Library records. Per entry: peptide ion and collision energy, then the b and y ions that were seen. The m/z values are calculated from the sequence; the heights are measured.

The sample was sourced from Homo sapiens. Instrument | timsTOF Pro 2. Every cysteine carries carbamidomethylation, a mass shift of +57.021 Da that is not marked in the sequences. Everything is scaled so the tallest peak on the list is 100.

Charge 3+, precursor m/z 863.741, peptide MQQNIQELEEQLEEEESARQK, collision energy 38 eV
Mz = 260.106 | y = 64.9 | ann = b2
Mz = 388.165 | y = 29.4 | ann = b3
Mz = 424.217 | y = 59.2 | ann = y7²⁺
Mz = 488.738 | y = 35.1 | ann = y8²⁺
Mz = 502.208 | y = 68.7 | ann = b4
Mz = 502.310 | y = 17.5 | ann = y4
Mz = 553.260 | y = 12.3 | ann = y9²⁺
Mz = 589.342 | y = 41.7 | ann = y5
Mz = 609.802 | y = 4.7 | ann = y10²⁺
Mz = 615.292 | y = 65.4 | ann = b5
Mz = 673.831 | y = 28.0 | ann = y11²⁺
Mz = 718.384 | y = 36.0 | ann = y6
Mz = 738.352 | y = 14.2 | ann = y12²⁺
Mz = 743.350 | y = 6.2 | ann = b6
Mz = 802.874 | y = 18.5 | ann = y13²⁺
Mz = 847.427 | y = 26.5 | ann = y7
Mz = 859.416 | y = 24.2 | ann = y14²⁺
Mz = 872.393 | y = 26.5 | ann = b7
Mz = 923.937 | y = 51.2 | ann = y15²⁺
Mz = 976.469 | y = 12.3 | ann = y8
Mz = 985.477 | y = 4.7 | ann = b8
Mz = 987.966 | y = 78.7 | ann = y16²⁺
Mz = 1044.508 | y = 43.6 | ann = y17²⁺
Mz = 1101.530 | y = 100.0 | ann = y18²⁺
Mz = 1105.512 | y = 27.5 | ann = y9
Mz = 1114.520 | y = 20.4 | ann = b9
Mz = 1158.026 | y = 28.4 | ann = b19²⁺
Mz = 1165.559 | y = 90.5 | ann = y19²⁺
Mz = 1218.596 | y = 12.8 | ann = y10
Mz = 1222.056 | y = 31.3 | ann = b20²⁺
Mz = 1229.588 | y = 21.3 | ann = y20²⁺
Mz = 1346.655 | y = 11.8 | ann = y11
Mz = 1371.621 | y = 5.2 | ann = b11
Mz = 1475.697 | y = 6.2 | ann = y12
Mz = 1484.705 | y = 11.4 | ann = b12
Mz = 1604.740 | y = 13.3 | ann = y13

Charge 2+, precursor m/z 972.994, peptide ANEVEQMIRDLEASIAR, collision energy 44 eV
Mz = 517.309 | y = 98.2 | ann = y5
Mz = 671.299 | y = 17.9 | ann = b6
Mz = 759.436 | y = 100.0 | ann = y7
Mz = 1071.525 | y = 66.1 | ann = b9
Mz = 1428.679 | y = 17.9 | ann = b12
Mz = 1499.716 | y = 53.6 | ann = b13

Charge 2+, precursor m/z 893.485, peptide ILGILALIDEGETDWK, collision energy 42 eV
Mz = 227.175 | y = 22.8 | ann = b2
Mz = 284.197 | y = 43.6 | ann = b3
Mz = 333.192 | y = 100.0 | ann = y2
Mz = 397.281 | y = 71.3 | ann = b4
Mz = 448.219 | y = 21.8 | ann = y3
Mz = 510.365 | y = 69.3 | ann = b5
Mz = 549.267 | y = 41.6 | ann = y4
Mz = 581.402 | y = 98.0 | ann = b6
Mz = 678.309 | y = 21.8 | ann = y5
Mz = 694.486 | y = 60.4 | ann = b7
Mz = 735.331 | y = 57.4 | ann = y6
Mz = 807.570 | y = 9.9 | ann = b8
Mz = 864.373 | y = 65.3 | ann = y7
Mz = 979.400 | y = 54.4 | ann = y8
Mz = 1092.484 | y = 9.9 | ann = y9
Mz = 1205.568 | y = 24.8 | ann = y10
Mz = 1237.704 | y = 21.8 | ann = b12
Mz = 1276.606 | y = 55.5 | ann = y11
Mz = 1389.690 | y = 64.4 | ann = y12
Mz = 1453.778 | y = 38.6 | ann = b14
Mz = 1559.795 | y = 56.4 | ann = y14

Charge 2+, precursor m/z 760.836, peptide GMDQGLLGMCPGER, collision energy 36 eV
Mz = 304.162 | y = 22.4 | ann = y2
Mz = 361.183 | y = 8.6 | ann = y3
Mz = 432.155 | y = 41.4 | ann = b4
Mz = 458.236 | y = 24.1 | ann = y4
Mz = 489.176 | y = 19.0 | ann = b5
Mz = 602.260 | y = 46.6 | ann = b6
Mz = 618.266 | y = 58.6 | ann = y5
Mz = 715.344 | y = 47.4 | ann = b7
Mz = 749.307 | y = 75.9 | ann = y6
Mz = 772.366 | y = 64.6 | ann = b8
Mz = 806.328 | y = 100.0 | ann = y7
Mz = 919.412 | y = 62.9 | ann = y8
Mz = 1032.496 | y = 38.8 | ann = y9
Mz = 1063.437 | y = 20.7 | ann = b10
Mz = 1089.518 | y = 38.8 | ann = y10
Mz = 1217.577 | y = 9.5 | ann = y11
Mz = 1332.604 | y = 9.5 | ann = y12

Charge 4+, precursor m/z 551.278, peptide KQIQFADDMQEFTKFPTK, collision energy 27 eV
Mz = 249.655 | y = 100.0 | ann = b4²⁺
Mz = 345.213 | y = 47.1 | ann = y3
Mz = 370.245 | y = 25.3 | ann = b3
Mz = 492.282 | y = 44.8 | ann = y4
Mz = 498.303 | y = 56.3 | ann = b4
Mz = 620.377 | y = 56.3 | ann = y5
Mz = 628.821 | y = 55.2 | ann = y10²⁺
Mz = 645.372 | y = 39.1 | ann = b5
Mz = 686.334 | y = 44.8 | ann = y11²⁺
Mz = 721.424 | y = 11.5 | ann = y6
Mz = 743.848 | y = 88.5 | ann = y12²⁺
Mz = 779.366 | y = 13.8 | ann = y13²⁺
Mz = 831.436 | y = 16.1 | ann = b7
Mz = 929.446 | y = 27.6 | ann = b15²⁺
Mz = 997.535 | y = 12.6 | ann = y8
Mz = 1486.688 | y = 29.9 | ann = y12

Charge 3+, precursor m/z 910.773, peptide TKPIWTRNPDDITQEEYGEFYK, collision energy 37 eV
Mz = 230.150 | y = 32.6 | ann = b2
Mz = 310.176 | y = 29.2 | ann = y2
Mz = 440.287 | y = 32.6 | ann = b4
Mz = 457.245 | y = 40.3 | ann = y3
Mz = 499.283 | y = 19.4 | ann = b8²⁺
Mz = 586.287 | y = 6.9 | ann = y4
Mz = 596.761 | y = 25.0 | ann = y9²⁺
Mz = 605.322 | y = 27.1 | ann = b10²⁺
Mz = 626.366 | y = 8.3 | ann = b5
Mz = 643.309 | y = 38.9 | ann = y5
Mz = 647.285 | y = 38.2 | ann = y10²⁺
Mz = 662.836 | y = 15.3 | ann = b11²⁺
Mz = 719.378 | y = 25.0 | ann = b12²⁺
Mz = 769.902 | y = 20.1 | ann = b13²⁺
Mz = 806.372 | y = 31.9 | ann = y6
Mz = 833.931 | y = 19.4 | ann = b14²⁺
Mz = 867.381 | y = 40.3 | ann = y14²⁺
Mz = 898.452 | y = 34.7 | ann = b15²⁺
Mz = 924.402 | y = 9.0 | ann = y15²⁺
Mz = 935.415 | y = 20.1 | ann = y7
Mz = 962.974 | y = 18.1 | ann = b16²⁺
Mz = 1052.977 | y = 9.0 | ann = y17²⁺
Mz = 1064.457 | y = 15.3 | ann = y8
Mz = 1073.016 | y = 6.9 | ann = b18²⁺
Mz = 1137.537 | y = 21.5 | ann = b19²⁺
Mz = 1146.016 | y = 41.0 | ann = y18²⁺
Mz = 1192.516 | y = 20.1 | ann = y9
Mz = 1202.558 | y = 8.3 | ann = y19²⁺
Mz = 1209.637 | y = 15.3 | ann = b10
Mz = 1211.072 | y = 6.9 | ann = b20²⁺
Mz = 1251.085 | y = 100.0 | ann = y20²⁺
Mz = 1293.563 | y = 20.1 | ann = y10
Mz = 1324.664 | y = 8.3 | ann = b11
Mz = 1406.647 | y = 8.3 | ann = y11
Mz = 1437.749 | y = 15.3 | ann = b12
Mz = 1521.674 | y = 16.0 | ann = y12
Mz = 1538.796 | y = 6.9 | ann = b13